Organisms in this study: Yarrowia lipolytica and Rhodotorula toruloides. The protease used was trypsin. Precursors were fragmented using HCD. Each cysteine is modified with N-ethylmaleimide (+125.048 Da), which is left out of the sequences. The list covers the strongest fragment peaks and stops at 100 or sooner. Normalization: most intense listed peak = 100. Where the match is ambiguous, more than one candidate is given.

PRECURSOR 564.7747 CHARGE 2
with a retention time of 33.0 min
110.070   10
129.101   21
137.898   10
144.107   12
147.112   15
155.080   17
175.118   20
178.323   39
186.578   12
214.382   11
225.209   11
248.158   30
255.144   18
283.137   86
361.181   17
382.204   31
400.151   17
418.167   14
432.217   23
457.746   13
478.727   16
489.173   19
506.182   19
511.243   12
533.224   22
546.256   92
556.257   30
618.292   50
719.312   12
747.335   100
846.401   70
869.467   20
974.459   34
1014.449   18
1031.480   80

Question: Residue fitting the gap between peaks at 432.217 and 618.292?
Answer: The spacing comes out at 186.075. That corresponds to tryptophan (W), residue mass 186.079.

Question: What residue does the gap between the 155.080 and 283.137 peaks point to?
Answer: The step is 128.057; glutamine (Q) has residue mass 128.059 and matches it.

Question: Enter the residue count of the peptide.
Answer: 10 residues.

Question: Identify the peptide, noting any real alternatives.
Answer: PGQVEWAGER [firm, 99%]

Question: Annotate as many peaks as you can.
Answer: b2 = 155.080, y1 = 175.118, a3 = 255.144, b3 = 283.137, y3 = 361.181, b4 = 382.204, y4 = 432.217, y8-H2O++ = 478.727, b5 = 511.243, prec-NH3++ = 556.257, y5 = 618.292, y6 = 747.335, y7 = 846.401, y8 = 974.459, y9-NH3 = 1014.449, y9 = 1031.480